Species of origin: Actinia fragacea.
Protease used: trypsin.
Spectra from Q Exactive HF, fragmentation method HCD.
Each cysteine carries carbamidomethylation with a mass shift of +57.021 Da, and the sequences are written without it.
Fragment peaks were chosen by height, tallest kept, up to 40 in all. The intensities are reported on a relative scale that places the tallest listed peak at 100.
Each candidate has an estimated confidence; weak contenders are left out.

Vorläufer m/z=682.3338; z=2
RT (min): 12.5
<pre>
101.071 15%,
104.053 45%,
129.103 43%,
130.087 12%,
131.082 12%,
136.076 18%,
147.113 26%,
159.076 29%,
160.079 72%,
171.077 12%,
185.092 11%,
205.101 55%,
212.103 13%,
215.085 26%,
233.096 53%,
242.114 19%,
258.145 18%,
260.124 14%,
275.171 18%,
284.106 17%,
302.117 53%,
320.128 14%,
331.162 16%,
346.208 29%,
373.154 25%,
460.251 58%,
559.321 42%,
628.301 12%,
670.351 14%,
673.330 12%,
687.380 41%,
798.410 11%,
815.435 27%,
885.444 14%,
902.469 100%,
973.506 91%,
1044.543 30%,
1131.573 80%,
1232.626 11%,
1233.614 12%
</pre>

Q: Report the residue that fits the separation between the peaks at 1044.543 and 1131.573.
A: The step is 87.030; serine (S) has residue mass 87.032 and matches it.

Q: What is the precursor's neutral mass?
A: 1362.653 Da, obtained as 2 × (m/z − 1.00728).

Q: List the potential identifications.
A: MTSAASQQVNAQK
P(correct): 99%
Other possibilities: -

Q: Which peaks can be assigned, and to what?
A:
147.113 y1+
275.171 y2+
346.208 y3+
460.251 y4+
559.321 y5+
687.380 y6+
815.435 y7+
902.469 y8+
973.506 y9+
1044.543 y10+
1131.573 y11+
1232.626 y12+
233.096 b2+
320.128 b3+
129.103 y1-H2O+
130.087 y1-NH3+
258.145 y2-NH3+
670.351 y6-NH3+
798.410 y7-NH3+
885.444 y8-NH3+
215.085 b2-H2O+
302.117 b3-H2O+
373.154 b4-H2O+
205.101 a2+
673.330 parent-H2O++
131.082 internal-SA-CO
159.076 internal-SA
242.114 internal-TSA-H2O
260.124 internal-TSA
331.162 internal-TSAA
101.071 imm(Q)
104.053 imm(M)